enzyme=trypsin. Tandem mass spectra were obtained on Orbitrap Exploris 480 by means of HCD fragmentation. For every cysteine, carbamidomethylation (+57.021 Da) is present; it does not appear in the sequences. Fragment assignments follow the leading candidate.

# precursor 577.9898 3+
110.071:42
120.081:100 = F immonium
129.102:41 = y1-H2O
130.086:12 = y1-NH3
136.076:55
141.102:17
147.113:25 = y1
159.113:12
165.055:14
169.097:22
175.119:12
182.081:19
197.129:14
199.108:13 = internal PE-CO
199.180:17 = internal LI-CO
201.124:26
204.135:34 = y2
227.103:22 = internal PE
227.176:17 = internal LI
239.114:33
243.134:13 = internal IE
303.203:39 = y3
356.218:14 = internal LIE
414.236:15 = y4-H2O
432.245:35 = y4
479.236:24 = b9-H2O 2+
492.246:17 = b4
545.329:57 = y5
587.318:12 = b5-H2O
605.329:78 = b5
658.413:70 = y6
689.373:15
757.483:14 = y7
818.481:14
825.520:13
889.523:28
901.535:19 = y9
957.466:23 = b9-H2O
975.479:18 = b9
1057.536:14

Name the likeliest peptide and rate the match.
KFTDLPEGSVLIEVGK [99%]

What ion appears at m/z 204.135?
The peak at m/z 204.135 belongs to y2, i.e. the last 2 residues (GK), charge 1+.

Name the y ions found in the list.
y1, y2, y3, y4, y5, y6, y7 and y9.

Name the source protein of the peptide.
Ribonuclease PH (rph, A0A857DM36), residues 20 to 35.

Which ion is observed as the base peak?
Assignment for m/z 120.081: F immonium, i.e. the immonium ion of phenylalanine.